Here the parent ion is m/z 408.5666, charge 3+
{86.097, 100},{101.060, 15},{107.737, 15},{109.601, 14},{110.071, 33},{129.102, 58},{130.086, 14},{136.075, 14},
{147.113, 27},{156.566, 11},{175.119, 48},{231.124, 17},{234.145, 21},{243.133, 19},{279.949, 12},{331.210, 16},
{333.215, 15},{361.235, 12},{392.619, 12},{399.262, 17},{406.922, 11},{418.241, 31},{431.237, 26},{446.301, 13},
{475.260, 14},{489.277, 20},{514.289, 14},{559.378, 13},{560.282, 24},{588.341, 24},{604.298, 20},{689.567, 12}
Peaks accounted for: y1 +R = 175.12 | y3 +GV = 331.21 | y4 +S = 418.24 | y5 +A = 489.28 | y6 +D = 604.30 | b3-H2O = 361.24 | imm L/I = 86.10 | imm H = 110.07
Interpretation: IKHIQDASGVR
Certainty: 99%
Modifications: none
Molecular formula: C52H90N18O16
Matched intensity: 39%
Measured neutral mass: 1222.678 Da
Stretches of unproven order: I1-Q5, G9-V10

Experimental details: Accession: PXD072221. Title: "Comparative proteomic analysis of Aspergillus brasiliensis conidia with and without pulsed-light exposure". Organism(s): Aspergillus brasiliensis CBS 101740. Recorded for this sample: strain: CBS 101740; material: conidia; treatment: pulsed light; dose: 1.24 J/cm2. For digestion, trypsin was used. The peptides were measured on Q Exactive HF.